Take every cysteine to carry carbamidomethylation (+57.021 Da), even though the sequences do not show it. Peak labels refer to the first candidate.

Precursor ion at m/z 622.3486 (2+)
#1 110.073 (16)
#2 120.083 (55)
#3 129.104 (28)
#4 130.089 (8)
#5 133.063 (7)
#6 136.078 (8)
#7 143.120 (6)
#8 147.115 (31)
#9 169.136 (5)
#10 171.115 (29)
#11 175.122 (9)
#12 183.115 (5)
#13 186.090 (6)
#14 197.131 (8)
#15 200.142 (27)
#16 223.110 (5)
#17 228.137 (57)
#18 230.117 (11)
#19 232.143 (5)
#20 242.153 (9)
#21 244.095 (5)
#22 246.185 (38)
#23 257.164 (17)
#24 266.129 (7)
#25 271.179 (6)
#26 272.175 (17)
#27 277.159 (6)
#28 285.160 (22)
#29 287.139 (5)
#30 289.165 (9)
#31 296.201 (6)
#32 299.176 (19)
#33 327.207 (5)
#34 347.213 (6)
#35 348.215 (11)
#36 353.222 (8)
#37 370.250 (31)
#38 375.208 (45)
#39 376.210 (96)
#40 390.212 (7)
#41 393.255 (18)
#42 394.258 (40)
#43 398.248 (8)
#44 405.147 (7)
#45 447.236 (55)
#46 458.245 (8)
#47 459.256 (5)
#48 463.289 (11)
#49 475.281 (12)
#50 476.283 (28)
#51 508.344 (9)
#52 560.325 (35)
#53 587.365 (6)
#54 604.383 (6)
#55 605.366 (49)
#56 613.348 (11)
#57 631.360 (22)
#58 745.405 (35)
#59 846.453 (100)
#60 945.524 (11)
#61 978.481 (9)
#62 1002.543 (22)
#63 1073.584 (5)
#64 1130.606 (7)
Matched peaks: 175.122 (y1), 232.143 (y2), 289.165 (y3), 390.212 (y4), 447.236 (y5), 560.325 (y6), 631.360 (y7), 745.405 (y8), 846.453 (y9), 945.524 (y10), 1002.543 (y11), 1073.584 (y12), 1130.606 (y13), 171.115 (b2), 242.153 (b3), 299.176 (b4), 398.248 (b5), 143.120 (a2), 271.179 (a4), 370.250 (a5), 613.348 (prec-H2O++), 186.090 (int GAG), 228.137 (int AGV), 285.160 (int GAGV), 287.139 (int TNA)
ID: LGAGVTNAIGTGGR
How sure: almost certain, 99%
Alternatives: n/a
Modified residues: none | Calculated mass: 1242.6680 Da | Precursor mass error: +11.7 ppm | Backbone bonds with an ion: 13 of 13 | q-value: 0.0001 | Neutral mass: 1242.683 Da

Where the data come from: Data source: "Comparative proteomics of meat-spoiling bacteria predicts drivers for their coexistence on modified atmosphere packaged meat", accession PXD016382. Sample conditions: material: bacterial cells; medium: meat simulation medium; time: exponential growth phase. Proteolysis: trypsin. Fragment spectra were generated by HCD and measured on Q Exactive HF-X.